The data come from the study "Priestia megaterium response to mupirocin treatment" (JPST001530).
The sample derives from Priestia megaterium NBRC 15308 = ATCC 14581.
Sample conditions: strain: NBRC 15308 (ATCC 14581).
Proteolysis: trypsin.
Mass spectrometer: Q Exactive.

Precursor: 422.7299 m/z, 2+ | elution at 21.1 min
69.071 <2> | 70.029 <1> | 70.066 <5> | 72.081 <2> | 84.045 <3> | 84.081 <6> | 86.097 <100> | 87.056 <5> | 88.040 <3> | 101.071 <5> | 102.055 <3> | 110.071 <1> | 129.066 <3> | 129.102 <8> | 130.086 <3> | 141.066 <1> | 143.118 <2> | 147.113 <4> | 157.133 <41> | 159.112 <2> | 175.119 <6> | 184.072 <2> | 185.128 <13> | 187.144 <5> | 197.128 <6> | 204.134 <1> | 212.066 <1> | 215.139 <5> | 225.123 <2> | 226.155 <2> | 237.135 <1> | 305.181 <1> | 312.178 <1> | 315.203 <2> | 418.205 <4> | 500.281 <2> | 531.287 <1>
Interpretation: LAELGGER
How sure: 95%
Also possible: n/a
Calculated monoisotopic mass: 843.4450 Da; Intensity explained: 67%; Bonds covered: 4 of 7; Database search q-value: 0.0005; Protein: assimilatory sulfite reductase (NADPH) (BG04_31, A0A0B6AJV0); Protein's organism: Priestia megaterium; Order not shown by the fragments: L1-A2, G5-E7
Fragment assignments: immonium L/I = 86.097; a2 = 157.133; b2 = 185.128; y1 = 175.119; y4 = 418.205; immonium E-H2O = 84.045; immonium E = 102.055; y5 = 531.287